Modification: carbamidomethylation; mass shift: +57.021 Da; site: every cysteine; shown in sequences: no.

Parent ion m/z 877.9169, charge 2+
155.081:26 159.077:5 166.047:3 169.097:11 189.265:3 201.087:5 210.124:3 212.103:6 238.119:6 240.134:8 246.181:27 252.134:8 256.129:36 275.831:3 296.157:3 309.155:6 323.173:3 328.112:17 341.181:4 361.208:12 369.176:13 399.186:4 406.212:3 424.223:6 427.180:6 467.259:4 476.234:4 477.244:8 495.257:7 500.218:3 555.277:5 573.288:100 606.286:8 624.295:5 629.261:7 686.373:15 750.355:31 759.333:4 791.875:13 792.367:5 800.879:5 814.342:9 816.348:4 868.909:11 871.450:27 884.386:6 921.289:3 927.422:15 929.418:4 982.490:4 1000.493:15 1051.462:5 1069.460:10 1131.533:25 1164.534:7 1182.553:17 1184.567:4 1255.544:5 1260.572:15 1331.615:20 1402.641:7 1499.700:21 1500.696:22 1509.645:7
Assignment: PGTPAAEMEGQIPDDVK [99%]
PTMs: none
Theoretical neutral mass: 1753.8193 Da
Precursor mass error: -0.0 ppm
Explained intensity: 87%
Backbone bonds with an ion: 13 of 16
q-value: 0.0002
Protein match: tRNA-2-methylthio-N(6)-dimethylallyladenosine synthase (miaB, O66638)
Position in protein: 341-357
Protein's organism: Aquifex aeolicus
Observed mass: 1753.819 Da
Order taken from the database: P1-G2, G10-Q11, V16-K17
Peak annotations:
246.181 y2
361.208 y3
476.234 y4
573.288 y5
686.373 y6
871.450 y8
1000.493 y9
1131.533 y10
1260.572 y11
1331.615 y12
1402.641 y13
1499.700 y14
750.355 y14(2+)
800.879 y15(2+)
155.081 b2
256.129 b3
424.223 b5
495.257 b6
624.295 b7
884.386 b9
1069.460 b11
1182.553 b12
1509.645 b15
555.277 y5-H2O
982.490 y9-H2O
791.875 y15-H2O(2+)
792.367 y15-NH3(2+)
238.119 b3-H2O
406.212 b5-H2O
477.244 b6-H2O
606.286 b7-H2O
1164.534 b12-H2O
467.259 a6
868.909 precursor-H2O(2+)
159.077 int. GT
169.097 int. PA
201.087 int. AE
240.134 int. PAA
328.112 int. PDD
341.181 int. TPAA
369.176 int. PAAE
427.180 int. PDDV
500.218 int. PAAEM
629.261 int. PAAEME
1500.696 y14 13C

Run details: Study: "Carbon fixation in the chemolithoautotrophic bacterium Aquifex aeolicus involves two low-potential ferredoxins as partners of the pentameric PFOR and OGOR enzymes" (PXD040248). The analysed material came from Aquifex aeolicus. Experimental condition: strain: VF5; material: cells; medium: SME mineral medium with thiosulfate under H2/CO2; time: late exponential phase; extract: total protein extract (5% SDS), S-Trap digestion. Digested with trypsin. Fragmentation: HCD; instrument: Q Exactive.